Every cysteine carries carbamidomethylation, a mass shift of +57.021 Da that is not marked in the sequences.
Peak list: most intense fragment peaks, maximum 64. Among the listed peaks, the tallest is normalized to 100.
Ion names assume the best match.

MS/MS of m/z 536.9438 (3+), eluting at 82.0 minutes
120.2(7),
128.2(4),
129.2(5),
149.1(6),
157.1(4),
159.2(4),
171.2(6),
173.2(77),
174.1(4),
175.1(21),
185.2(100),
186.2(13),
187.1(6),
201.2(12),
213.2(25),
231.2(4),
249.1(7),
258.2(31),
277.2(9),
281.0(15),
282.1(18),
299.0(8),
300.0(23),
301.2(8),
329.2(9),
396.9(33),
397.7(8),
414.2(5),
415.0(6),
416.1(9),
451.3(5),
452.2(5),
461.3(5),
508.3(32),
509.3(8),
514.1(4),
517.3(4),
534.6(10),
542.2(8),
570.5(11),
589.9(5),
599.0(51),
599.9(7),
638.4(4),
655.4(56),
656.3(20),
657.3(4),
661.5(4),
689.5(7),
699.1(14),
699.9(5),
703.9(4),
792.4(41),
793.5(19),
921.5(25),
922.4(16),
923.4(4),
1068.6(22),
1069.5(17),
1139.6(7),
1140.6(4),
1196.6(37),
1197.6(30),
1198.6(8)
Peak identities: 175.1 = y1 +R, 451.3 = y3 +FE, 508.3 = y4 +G, 655.4 = y5 +F, 792.4 = y6 +H, 396.9 = y6++, 921.5 = y7 +E, 461.3 = y7++, 1068.6 = y8 +F, 534.6 = y8++, 1139.6 = y9 +A, 570.5 = y9++, 1196.6 = y10 +G, 599.0 = y10++, 699.1 = y12++ +SI, 213.2 = b2 +IV, 157.1 = y1-H2O, 589.9 = y10-H2O++, 185.2 = a2, 120.2 = immonium F, 509.3 = y4 M+1, 656.3 = y5 M+1, 793.5 = y6 M+1, 922.4 = y7 M+1, 1069.5 = y8 M+1, 1197.6 = y10 M+1
Call: IVSIGAFEHFGFER (0.99)
Modifications: none | Molecular formula: C76H109N19O20 | Explained intensity: 63% | From protein: Cyclopropane-fatty-acyl-phospholipid synthase 1 (MSMEG_1350, A0QS49) | Location: 132-145 | Species: Mycolicibacterium smegmatis | Order not fixed by the main ion series: I1-V2, S3-I4, F12-E13

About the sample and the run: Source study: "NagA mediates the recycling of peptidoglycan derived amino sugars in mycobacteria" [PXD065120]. The biological source of the sample is Mycolicibacterium smegmatis. Sample conditions: material: whole cells; medium: Middlebrook 7H9; time: mid-exponential phase (OD600 0.8); genotype: wild type. The digest was prepared with trypsin. Which instrument? Orbitrap Fusion. Fragment m/z values are accurate only to about 0.5.